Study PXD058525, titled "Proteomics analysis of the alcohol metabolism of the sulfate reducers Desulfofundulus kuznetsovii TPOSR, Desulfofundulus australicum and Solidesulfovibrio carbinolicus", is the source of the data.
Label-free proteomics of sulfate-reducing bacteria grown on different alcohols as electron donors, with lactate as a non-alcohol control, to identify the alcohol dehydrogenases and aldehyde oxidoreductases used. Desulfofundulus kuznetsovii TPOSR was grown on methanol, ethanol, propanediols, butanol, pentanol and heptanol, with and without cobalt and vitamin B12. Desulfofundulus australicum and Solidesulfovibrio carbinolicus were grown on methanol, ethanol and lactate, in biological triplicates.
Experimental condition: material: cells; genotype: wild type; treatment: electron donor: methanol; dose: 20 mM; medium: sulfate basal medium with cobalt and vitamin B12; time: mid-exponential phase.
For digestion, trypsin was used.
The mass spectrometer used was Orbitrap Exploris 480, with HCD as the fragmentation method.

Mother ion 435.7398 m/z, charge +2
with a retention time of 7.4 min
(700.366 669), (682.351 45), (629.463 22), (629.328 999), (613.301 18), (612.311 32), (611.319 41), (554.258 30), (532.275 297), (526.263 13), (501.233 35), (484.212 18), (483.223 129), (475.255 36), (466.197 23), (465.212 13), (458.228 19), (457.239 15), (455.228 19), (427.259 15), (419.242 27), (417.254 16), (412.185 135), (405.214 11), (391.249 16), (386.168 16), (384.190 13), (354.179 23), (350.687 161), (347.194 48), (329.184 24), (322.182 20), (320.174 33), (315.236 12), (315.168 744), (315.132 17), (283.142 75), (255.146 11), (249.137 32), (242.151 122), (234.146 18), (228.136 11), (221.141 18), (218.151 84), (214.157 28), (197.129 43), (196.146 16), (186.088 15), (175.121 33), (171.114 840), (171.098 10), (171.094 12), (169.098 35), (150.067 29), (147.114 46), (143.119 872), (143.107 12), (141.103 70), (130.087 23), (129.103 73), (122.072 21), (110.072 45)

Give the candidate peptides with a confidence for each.
AVAPGQEAK
Estimated confidence: confident, 99%
Alternatives: -

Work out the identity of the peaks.
629.328 -> y6, 143.119 -> a2, 171.114 -> b2, 315.168 -> y6 2+, 700.366 -> y7, 532.275 -> y5, 350.687 -> y7 2+, 412.185 -> int(PGQE), 483.223 -> int(PGQEA), 242.151 -> b3, 218.151 -> y2, 283.142 -> int(PGQ), 129.103 -> y1-H2O, 141.103 -> int(AP-CO), 347.194 -> y3, 147.114 -> y1, 682.351 -> y7-H2O, 611.319 -> y6-H2O, 475.255 -> y4, 169.098 -> int(AP), 214.157 -> a3, 329.184 -> y3-H2O, 354.179 -> int(APGQ), 130.087 -> y1-NH3, 458.228 -> y4-NH3, 315.132 -> int(GQE), 386.168 -> int(GQEA), 457.239 -> y4-H2O, 186.088 -> int(GQ)

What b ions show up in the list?
b2 and b3.

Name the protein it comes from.
Response regulator (C3Y92_03660, A0A4P6HHC0, Solidesulfovibrio carbinolicus), residues 78 to 86.